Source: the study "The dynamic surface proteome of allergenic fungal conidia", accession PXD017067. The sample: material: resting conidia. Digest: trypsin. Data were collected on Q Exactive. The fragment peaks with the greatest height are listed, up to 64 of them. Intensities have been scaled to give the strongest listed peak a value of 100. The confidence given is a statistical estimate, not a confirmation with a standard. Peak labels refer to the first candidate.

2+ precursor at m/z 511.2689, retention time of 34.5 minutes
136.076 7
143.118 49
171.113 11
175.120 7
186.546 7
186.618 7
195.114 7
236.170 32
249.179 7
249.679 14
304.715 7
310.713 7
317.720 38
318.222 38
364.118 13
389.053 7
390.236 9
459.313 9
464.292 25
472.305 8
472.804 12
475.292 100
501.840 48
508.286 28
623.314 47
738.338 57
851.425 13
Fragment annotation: 175.120 -> y1, 508.286 -> y4, 623.314 -> y5, 738.338 -> y6, 851.425 -> y7, 171.113 -> b2, 143.118 -> a2, 136.076 -> immonium Y
First choice: GLIDDGYLR (99%)
Modified residues: none; Molecular formula: C45H72N12O15; Calculated monoisotopic mass: 1020.5240 Da; Precursor error: -0.7 ppm; Intensity explained: 36%; Bond coverage: 5 of 8; Protein: Conidial surface nicotinamide adenine dinucleotide glycohydrolase nadA (nadA, Q4WL81); Neutral mass: 1020.523 Da